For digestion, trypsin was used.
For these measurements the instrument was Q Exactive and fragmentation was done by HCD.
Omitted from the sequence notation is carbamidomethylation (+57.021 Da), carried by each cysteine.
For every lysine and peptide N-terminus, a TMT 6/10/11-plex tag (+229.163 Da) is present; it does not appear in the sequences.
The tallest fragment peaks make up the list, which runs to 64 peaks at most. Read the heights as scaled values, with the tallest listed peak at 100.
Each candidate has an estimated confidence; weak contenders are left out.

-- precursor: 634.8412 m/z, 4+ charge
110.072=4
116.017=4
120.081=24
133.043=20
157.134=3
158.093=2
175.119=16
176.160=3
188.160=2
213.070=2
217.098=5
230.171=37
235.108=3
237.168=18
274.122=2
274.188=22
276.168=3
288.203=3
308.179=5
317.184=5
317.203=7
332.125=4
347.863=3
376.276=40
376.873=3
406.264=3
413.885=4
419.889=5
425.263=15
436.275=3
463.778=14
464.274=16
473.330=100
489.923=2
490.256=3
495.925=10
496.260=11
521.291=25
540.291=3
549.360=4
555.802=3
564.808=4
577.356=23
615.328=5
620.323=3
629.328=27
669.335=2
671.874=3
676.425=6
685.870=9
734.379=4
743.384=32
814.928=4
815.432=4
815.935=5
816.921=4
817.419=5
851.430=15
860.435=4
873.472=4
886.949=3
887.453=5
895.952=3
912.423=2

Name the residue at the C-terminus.
Lysine (K)

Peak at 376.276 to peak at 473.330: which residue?
The gap is 97.054, which matches proline (P), residue mass 97.053.

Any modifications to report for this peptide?
Modifications to report: none.

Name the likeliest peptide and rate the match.
SHKDDSELDFSALCPK
Reliability: secure

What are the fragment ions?
immonium H at 110.072; immonium F at 120.081; immonium C(cam) at 133.043; internal FS-H2O at 217.098; whole tag at 230.171; internal FS at 235.108; y(2)++ at 237.168; internal LC at 274.122; y(3)++ at 317.184; b(1)+ at 317.203; b(5)+++ at 347.863; y(1)+ at 376.276; b(6)+++ at 376.873; b(3)++ at 406.264; b(7)+++ at 419.889; b(4)++ at 463.778; y(2)+ at 473.330; b(9)+++ at 495.925; b(9)+++ 13C at 496.260; b(5)++ at 521.291; b(6)-H2O++ at 555.802; b(6)++ at 564.808; b(7)-H2O++ at 620.323; b(7)++ at 629.328; b(8)++ at 685.870; b(9)-H2O++ at 734.379; b(9)++ at 743.384; b(10)++ at 816.921; b(10)++ 13C at 817.419; b(11)-H2O++ at 851.430; b(11)++ at 860.435; b(12)-H2O++ at 886.949; b(12)-H2O++ 13C at 887.453; b(12)++ at 895.952

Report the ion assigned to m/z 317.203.
The ion at m/z 317.203 is b(1)+, corresponding to the first residue (S), charge 1+.

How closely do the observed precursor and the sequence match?
We calculate m/z 634.8385, so the error is +4.3 ppm.

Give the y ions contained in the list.
y1, y2 and y3.